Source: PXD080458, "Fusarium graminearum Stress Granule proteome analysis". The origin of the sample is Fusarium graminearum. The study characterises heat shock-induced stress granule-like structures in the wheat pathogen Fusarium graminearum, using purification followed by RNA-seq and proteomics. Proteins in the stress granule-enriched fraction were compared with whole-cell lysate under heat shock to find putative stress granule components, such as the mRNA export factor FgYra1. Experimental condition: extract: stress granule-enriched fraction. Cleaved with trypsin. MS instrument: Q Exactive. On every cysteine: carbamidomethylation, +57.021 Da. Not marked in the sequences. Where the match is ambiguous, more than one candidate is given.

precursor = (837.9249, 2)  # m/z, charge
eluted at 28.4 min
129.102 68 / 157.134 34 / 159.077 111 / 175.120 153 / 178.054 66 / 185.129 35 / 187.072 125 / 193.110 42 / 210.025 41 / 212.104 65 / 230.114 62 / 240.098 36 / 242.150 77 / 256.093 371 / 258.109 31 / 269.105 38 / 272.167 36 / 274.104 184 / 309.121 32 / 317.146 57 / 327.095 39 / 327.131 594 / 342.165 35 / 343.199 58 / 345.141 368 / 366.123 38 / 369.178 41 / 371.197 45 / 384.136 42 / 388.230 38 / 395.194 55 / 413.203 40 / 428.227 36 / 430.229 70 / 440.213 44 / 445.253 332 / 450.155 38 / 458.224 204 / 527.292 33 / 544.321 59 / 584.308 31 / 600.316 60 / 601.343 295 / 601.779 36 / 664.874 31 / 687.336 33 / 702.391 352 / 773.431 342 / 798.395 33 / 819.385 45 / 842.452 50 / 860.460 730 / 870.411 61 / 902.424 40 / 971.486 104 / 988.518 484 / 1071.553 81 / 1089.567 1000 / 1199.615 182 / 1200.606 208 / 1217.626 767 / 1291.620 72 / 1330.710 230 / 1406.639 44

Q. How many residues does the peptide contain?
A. 17 residues long.

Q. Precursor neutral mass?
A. 1673.835 Da, which is the difference m/z − 1.00728 multiplied by 2.

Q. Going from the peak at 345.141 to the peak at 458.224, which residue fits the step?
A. The peaks are 113.083 apart, matching leucine or isoleucine (L/I) with residue mass 113.084.

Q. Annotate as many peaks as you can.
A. 175.120 (y1 +R), 388.230 (y3 +NV), 445.253 (y4 +G), 544.321 (y5 +V), 601.343 (y6 +G), 702.391 (y7 +T), 773.431 (y8 +A), 860.460 (y9 +S), 988.518 (y10 +Q), 1089.567 (y11 +T), 1217.626 (y12 +Q), 1330.710 (y13 +L), 187.072 (b2 +DA), 274.104 (b3 +S), 345.141 (b4 +A), 458.224 (b5 +L), 687.336 (b7 +QT), 902.424 (b9 +QS), 428.227 (y4-NH3), 527.292 (y5-NH3), 842.452 (y9-H2O), 971.486 (y10-NH3), 1071.553 (y11-H2O), 1199.615 (y12-H2O), 1200.606 (y12-NH3), 600.316 (y12-H2O^2), 256.093 (b3-H2O), 327.131 (b4-H2O), 440.213 (b5-H2O), 159.077 (a2), 317.146 (a4), 430.229 (a5), 157.134 (internal-AL-CO), 185.129 (internal-AL), 212.104 (internal-QT-H2O), 230.114 (internal-QT), 242.150 (internal-LQ), 343.199 (internal-LQT)

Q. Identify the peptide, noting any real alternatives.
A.
  DASALQTQSATGVGNVR, 0.99

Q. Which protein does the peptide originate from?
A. NADH:ubiquinone oxidoreductase-like 20kDa subunit domain-containing protein (FUG_LOCUS35012, A0A2H3G313, Gibberella zeae), residues 38 to 54.